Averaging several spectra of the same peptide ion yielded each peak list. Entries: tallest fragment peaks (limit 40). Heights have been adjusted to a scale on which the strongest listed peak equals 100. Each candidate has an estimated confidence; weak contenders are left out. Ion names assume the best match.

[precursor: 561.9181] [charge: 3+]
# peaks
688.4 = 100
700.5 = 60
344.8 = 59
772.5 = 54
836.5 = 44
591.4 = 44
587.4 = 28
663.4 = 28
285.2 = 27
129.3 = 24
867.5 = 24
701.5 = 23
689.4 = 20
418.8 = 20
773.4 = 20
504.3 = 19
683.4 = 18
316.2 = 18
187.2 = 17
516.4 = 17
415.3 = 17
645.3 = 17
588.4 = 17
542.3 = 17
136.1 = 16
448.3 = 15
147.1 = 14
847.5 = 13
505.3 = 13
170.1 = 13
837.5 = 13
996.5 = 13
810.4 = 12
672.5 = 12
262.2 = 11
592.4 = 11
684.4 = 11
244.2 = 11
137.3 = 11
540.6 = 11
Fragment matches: 136.1 is Y immonium; 147.1 is y1; 262.2 is y2; 285.2 is b2; 316.2 is y3-NH3; 344.8 is y7++; 448.3 is b3; 504.3 is y5; 591.4 is y6; 645.3 is b6-H2O; 663.4 is b6; 688.4 is y7; 689.4 is y7 isotope; 700.5 is y14++; 810.4 is b7; 867.5 is b8; 996.5 is b9
Candidates, best first:
#1 FHYGSAFGEPSGNADK 99%
Elemental formula: C75H102N20O25; Monoisotopic mass: 1682.7325 Da; Explained intensity: 53%; Bond coverage: 10 of 15; Residues whose order the peaks leave open: F1-H2, G4-A6, G12-A14

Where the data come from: The analysed material came from Zea mays. Acquired with HCD fragmentation. MS2 resolution: low (0.5 m/z tolerance).